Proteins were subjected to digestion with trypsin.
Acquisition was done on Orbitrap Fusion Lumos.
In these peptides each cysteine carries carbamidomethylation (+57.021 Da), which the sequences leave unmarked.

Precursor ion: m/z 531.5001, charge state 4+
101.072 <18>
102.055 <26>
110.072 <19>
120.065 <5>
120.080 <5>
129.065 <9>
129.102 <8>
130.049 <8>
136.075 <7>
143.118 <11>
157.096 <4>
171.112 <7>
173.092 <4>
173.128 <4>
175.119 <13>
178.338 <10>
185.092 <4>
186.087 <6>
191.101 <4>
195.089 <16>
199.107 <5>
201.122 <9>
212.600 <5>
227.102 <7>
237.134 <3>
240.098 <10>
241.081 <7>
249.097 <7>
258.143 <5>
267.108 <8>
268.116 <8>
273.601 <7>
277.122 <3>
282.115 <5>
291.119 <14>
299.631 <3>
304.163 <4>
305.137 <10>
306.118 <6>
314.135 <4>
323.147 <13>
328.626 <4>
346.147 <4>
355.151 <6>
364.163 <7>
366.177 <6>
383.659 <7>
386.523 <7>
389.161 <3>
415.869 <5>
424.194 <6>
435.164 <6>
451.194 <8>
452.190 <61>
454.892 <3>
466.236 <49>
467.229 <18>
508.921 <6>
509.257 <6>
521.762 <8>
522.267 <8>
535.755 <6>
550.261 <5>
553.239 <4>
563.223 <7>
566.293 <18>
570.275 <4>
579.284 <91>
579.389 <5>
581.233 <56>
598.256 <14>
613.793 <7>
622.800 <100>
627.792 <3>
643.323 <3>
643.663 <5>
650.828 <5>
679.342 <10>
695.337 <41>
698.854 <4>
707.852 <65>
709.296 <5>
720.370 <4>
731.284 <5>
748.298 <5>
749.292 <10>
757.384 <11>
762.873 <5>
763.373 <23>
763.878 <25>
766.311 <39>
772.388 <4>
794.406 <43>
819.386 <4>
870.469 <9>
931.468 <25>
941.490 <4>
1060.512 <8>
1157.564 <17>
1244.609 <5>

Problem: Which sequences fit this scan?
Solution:
  HGQEEQGLSPEHVEVYER [high, 99%]

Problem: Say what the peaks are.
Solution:
| m/z | ion |
|---|---|
| 175.119 | y1 |
| 304.163 | y2 |
| 467.229 | y3 |
| 566.293 | y4 |
| 695.337 | y5 |
| 794.406 | y6 |
| 931.468 | y7 |
| 466.236 | y7²⁺ |
| 1060.512 | y8 |
| 1157.564 | y9 |
| 579.284 | y9²⁺ |
| 386.523 | y9³⁺ |
| 1244.609 | y10 |
| 622.800 | y10²⁺ |
| 679.342 | y11²⁺ |
| 707.852 | y12²⁺ |
| 195.089 | b2 |
| 323.147 | b3 |
| 452.190 | b4 |
| 581.233 | b5 |
| 291.119 | b5²⁺ |
| 709.296 | b6 |
| 355.151 | b6²⁺ |
| 766.311 | b7 |
| 383.659 | b7²⁺ |
| 570.275 | y9-H2O²⁺ |
| 613.793 | y10-H2O²⁺ |
| 698.854 | y12-H2O²⁺ |
| 762.873 | y13-H2O²⁺ |
| 763.373 | y13-NH3²⁺ |
| 305.137 | b3-H2O |
| 306.118 | b3-NH3 |
| 435.164 | b4-NH3 |
| 563.223 | b5-H2O |
| 282.115 | b5-H2O²⁺ |
| 346.147 | b6-H2O²⁺ |
| 748.298 | b7-H2O |
| 749.292 | b7-NH3 |
| 424.194 | a4 |
| 553.239 | a5 |
| 143.118 | int. GL-CO |
| 157.096 | int. SP-CO |
| 171.112 | int. GL |
| 173.128 | int. LS-CO |
| 185.092 | int. SP |
| 186.087 | int. GQ |
| 199.107 | int. PE-CO |
| 201.122 | int. LS |
| 227.102 | int. PE |
| 237.134 | int. HV |
| 249.097 | int. EH-H2O |
| 258.143 | int. GLS |
| 267.108 | int. EH |
| 314.135 | int. SPE |
| 364.163 | int. PEH |
| 366.177 | int. EHV |
| 451.194 | int. SPEH |
| 101.072 | immonium Q |
| 102.055 | immonium E |
| 110.072 | immonium H |
| 136.075 | immonium Y |
| 763.878 | y13-NH3²⁺+i |

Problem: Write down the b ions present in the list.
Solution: b2, b3, b4, b5, b6 and b7.

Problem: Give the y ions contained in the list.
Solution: y1, y2, y3, y4, y5, y6, y7, y8, y9, y10, y11 and y12.

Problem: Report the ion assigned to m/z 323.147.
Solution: m/z 323.147 represents b3, namely the first 3 residues (HGQ), charge 1+.